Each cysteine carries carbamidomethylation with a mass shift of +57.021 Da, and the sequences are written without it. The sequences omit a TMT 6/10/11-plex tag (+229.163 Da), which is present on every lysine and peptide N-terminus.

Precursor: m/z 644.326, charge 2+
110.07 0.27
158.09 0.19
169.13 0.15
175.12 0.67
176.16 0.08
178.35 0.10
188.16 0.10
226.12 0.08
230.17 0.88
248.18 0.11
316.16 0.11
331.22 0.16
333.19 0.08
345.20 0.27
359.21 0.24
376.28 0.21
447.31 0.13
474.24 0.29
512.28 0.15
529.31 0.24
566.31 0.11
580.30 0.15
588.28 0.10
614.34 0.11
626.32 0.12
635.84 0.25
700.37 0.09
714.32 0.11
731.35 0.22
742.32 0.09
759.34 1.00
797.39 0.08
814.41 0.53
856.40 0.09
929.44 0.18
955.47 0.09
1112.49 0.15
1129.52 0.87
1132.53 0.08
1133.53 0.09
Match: EDNGNPVGTR
Confidence: 99%
Not ruled out: none
PTMs: only the fixed ones | Theoretical neutral mass: 1286.6418 Da | Share of listed intensity explained: 62% | Neutral mass: 1286.637 Da | Cleavage: one end was not made by the enzyme
Annotation: 158.09 is y1-17, 175.12 is y1, 230.17 is cleaved tag, 316.16 is y3-17, 331.22 is a1, 333.19 is y3, 359.21 is b1, 474.24 is b2, 512.28 is y5-17, 529.31 is y5, 588.28 is b3, 626.32 is y6-17, 700.37 is y7, 731.35 is a5, 742.32 is b5-17, 759.34 is b5, 797.39 is y8-17, 814.41 is y8, 856.40 is b6, 929.44 is y9, 955.47 is b7

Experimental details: The study's record names Homo sapiens and Mus musculus. Digestion: trypsin. Precursors were fragmented using HCD; instrument: LTQ Orbitrap.